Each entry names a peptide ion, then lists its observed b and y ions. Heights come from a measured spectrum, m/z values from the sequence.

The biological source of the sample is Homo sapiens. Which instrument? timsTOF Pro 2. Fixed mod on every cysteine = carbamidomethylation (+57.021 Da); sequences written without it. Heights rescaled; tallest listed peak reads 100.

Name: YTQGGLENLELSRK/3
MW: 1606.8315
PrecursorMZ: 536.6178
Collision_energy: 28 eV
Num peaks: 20
265.118 22 b2
390.246 31 y3
430.253 36 y7²⁺
494.775 81 y8²⁺
503.330 65 y4
551.317 44 y9²⁺
579.828 36 y10²⁺
608.338 100 y11²⁺
620.304 31 b6
632.373 53 y5
672.367 58 y12²⁺
722.891 43 y13²⁺
731.370 28 b13²⁺
745.457 51 y6
749.346 14 b7
859.500 20 y7
863.389 29 b8
976.473 37 b9
988.542 50 y8
1215.669 24 y11

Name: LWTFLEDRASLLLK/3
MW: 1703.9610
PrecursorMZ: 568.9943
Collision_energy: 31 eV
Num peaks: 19
260.197 33 y2
300.171 31 b2
401.218 25 b3
458.285 30 y8²⁺
486.365 33 y4
522.806 41 y9²⁺
573.397 17 y5
579.348 35 y10²⁺
644.434 17 y6
652.882 26 y11²⁺
703.406 100 y12²⁺
723.393 27 b12²⁺
796.446 58 y13²⁺
800.535 34 y7
915.562 23 y8
1044.605 17 y9
1157.689 17 y10
1304.757 11 y11
1445.779 7 b12

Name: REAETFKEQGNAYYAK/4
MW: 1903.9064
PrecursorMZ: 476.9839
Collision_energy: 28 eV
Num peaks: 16
286.151 93 b2
308.160 57 y5²⁺
357.188 75 b3
381.213 83 y3
486.231 56 b4
496.246 53 b8²⁺
544.277 92 y4
586.291 73 y10²⁺
587.278 64 b5
615.314 67 y5
645.807 100 b11²⁺
734.347 39 b6
862.442 63 b7
914.437 65 y8
991.484 50 b8
1171.574 47 y10